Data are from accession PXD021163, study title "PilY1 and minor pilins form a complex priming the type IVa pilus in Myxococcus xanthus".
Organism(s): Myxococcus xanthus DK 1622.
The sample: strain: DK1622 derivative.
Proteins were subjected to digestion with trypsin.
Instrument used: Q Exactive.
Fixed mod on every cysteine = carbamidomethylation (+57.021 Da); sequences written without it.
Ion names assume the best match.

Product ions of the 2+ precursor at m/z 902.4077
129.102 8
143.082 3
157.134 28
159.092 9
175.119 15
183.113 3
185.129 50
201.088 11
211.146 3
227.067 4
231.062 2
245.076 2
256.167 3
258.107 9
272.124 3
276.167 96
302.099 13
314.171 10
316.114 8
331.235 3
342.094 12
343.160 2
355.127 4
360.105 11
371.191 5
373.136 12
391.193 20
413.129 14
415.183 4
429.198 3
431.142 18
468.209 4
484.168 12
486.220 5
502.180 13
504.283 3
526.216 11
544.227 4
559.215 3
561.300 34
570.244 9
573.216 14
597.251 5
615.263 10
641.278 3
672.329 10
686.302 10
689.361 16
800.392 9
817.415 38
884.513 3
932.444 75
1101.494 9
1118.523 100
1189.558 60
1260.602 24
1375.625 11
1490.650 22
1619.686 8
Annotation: y1 +R (175.119); y2 +T (276.167); y3 +D (391.193); y4 +L (504.283); y5 +G (561.300); y6 +Q (689.361); y7 +Q (817.415); y8 +D (932.444); y9 +W (1118.523); y10 +A (1189.558); y11 +A (1260.602); y12 +D (1375.625); y13 +D (1490.650); y14 +E (1619.686); b2 +LA (185.129); b3 +E (314.171); b4 +D (429.198); b5 +D (544.227); b6 +A (615.263); b7 +A (686.302); y6-17 (672.329); y7-17 (800.392); y9-17 (1101.494); b5-18 (526.216); b6-18 (597.251); a2 (157.134); internal AA (143.082); internal AE (201.088); internal ED-18 (227.067); internal DD (231.062); internal ED (245.076); internal DAA (258.107); internal DDA (302.099); internal AED (316.114); internal EDD-18 (342.094); internal EDD (360.105); internal DDAA (373.136); internal AEDD (431.142); imm(W) (159.092)
Likeliest peptide: LAEDDAAWDQQGLDTR, very strong, 99%
Calculated monoisotopic mass: 1802.8071 Da; Error: -3.5 ppm; Matched intensity: 87%; Cleavages seen: 14 of 15; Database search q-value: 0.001; Species: Myxococcus xanthus